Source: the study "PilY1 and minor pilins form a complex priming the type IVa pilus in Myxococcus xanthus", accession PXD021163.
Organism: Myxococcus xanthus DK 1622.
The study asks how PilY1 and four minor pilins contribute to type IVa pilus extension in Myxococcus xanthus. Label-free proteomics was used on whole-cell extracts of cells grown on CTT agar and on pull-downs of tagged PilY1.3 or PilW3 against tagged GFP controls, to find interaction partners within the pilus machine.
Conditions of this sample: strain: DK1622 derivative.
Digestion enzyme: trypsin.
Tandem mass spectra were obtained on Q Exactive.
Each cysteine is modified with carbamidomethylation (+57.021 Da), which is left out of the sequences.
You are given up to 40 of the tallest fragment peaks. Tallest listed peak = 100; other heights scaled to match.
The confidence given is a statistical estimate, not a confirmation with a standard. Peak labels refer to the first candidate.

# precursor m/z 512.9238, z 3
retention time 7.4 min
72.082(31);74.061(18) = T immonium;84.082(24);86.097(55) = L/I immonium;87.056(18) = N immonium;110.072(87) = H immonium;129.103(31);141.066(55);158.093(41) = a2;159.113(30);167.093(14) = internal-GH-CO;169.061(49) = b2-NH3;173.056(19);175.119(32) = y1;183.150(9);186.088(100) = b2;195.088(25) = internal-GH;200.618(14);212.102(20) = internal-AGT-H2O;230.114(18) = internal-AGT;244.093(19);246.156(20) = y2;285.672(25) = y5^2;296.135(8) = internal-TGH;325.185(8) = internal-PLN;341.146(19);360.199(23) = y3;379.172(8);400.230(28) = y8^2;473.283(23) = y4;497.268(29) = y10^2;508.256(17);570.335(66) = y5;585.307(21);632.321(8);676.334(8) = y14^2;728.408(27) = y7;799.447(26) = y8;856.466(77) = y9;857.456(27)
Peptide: ANAETGHGAGTPLNAR, secure
PTMs: none
Calculated monoisotopic mass: 1535.7441 Da
Matched intensity: 72%
Backbone bonds with an ion: 10 of 15
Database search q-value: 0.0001
Order not fixed by the main ion series: A1-N2, A3-G6, G10-T11